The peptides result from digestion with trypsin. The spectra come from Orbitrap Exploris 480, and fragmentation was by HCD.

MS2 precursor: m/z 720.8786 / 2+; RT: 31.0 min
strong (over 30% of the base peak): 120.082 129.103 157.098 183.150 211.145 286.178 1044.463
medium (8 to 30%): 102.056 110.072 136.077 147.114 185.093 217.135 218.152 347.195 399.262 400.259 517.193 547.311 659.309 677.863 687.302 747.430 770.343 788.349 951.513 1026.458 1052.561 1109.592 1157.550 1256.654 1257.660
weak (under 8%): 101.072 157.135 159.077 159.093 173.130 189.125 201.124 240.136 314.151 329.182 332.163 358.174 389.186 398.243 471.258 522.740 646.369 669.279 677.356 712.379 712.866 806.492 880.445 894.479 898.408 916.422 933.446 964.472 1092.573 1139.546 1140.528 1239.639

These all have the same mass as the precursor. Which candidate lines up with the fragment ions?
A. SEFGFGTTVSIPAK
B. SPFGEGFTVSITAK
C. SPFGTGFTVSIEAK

Result: C, SPFGTGFTVSIEAK.

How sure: very high, 99%
Peak annotations:
102.056,imm. E
120.082,imm. F
129.103,y1-18
147.114,y1
157.098,a2
185.093,b2
201.124,y2-17
218.152,y2
314.151,b3-18
329.182,y3-18
332.163,b3
347.195,y3
389.186,b4
547.311,y5
677.356,y13^2+
747.430,y7
951.513,y9
1052.561,y10
1092.573,y11-17
1109.592,y11
1239.639,y12-17
1256.654,y12
1257.660,y12 iso1
Looks chimeric with: SGGDAEGLTQQLPLG, charge 2, m/z 721.87; its peaks: y2 189.125, y3 286.178, y4 399.262, b6 517.193, b8 687.302, b9 788.349, b11 1044.463, b12 1157.550